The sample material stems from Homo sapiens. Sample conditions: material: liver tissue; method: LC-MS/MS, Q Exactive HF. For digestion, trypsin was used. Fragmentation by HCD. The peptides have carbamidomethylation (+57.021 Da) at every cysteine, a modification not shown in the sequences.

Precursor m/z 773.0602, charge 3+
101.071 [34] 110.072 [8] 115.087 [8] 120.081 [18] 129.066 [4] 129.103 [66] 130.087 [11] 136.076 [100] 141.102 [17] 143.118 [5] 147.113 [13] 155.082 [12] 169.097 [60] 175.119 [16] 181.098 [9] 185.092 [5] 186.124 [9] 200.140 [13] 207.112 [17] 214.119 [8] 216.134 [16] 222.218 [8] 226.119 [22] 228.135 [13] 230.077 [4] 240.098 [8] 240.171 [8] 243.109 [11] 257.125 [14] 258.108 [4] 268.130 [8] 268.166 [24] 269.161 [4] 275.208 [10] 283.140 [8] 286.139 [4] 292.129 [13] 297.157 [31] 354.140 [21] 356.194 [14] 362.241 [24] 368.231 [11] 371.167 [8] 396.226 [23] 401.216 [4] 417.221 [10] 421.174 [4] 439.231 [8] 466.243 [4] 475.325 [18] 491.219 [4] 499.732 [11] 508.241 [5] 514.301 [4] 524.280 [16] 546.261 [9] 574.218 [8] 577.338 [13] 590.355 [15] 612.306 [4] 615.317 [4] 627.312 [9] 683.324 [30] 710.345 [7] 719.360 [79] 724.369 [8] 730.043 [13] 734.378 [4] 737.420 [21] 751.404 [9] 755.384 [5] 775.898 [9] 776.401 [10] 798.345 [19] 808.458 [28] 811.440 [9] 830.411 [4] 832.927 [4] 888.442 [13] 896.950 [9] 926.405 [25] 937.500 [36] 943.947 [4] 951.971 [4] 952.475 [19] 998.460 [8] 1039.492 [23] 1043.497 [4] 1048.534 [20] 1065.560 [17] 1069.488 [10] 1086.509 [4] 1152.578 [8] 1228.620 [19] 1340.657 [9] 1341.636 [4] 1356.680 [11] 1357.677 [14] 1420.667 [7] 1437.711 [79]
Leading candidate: GAPAVQQNIPSTLLQDHENQR with an M+1 precursor
Confidence in the match: fairly high
Molecular formula: C97H158N32O34 | Monoisotopic mass: 2315.1618 Da | Intensity explained: 41% | Cleavages seen: 18 of 20 | Protein match: Actin nucleation-promoting factor WAS (WAS, P42768) | Species: Homo sapiens | Observed mass: 2316.159 Da (M+1 peak) | Residues whose order the peaks leave open: G1-A2, N19-Q20
Peak labels: 1437.71 y12, 719.36 y12^2, 101.07 a2, 297.16 b4, 683.32 y5, 926.41 y7, 268.17 internal PAV, 396.23 b5, 1039.49 y8, 226.12 b3, 798.35 y6, 952.48 y16-NH3^2, 524.28 b6, 175.12 y1, 356.19 internal VQQ, 730.04 y19^3, 888.44 y15-NH3^2, 368.23 a5, 776.40 y13^2 M+1, 417.22 y3, 627.31 y10^2, 775.90 y13^2, 896.95 y15^2, 1340.66 y11, 546.26 y4, 268.13 internal PST-H2O, 110.07 imm(H), 371.17 internal QQN, 1152.58 y9, 710.35 y12-H2O^2, 1420.67 y12-NH3, 951.97 y16-H2O^2, 129.07 b2, 832.93 y14^2, 286.14 internal PST, 269.16 a4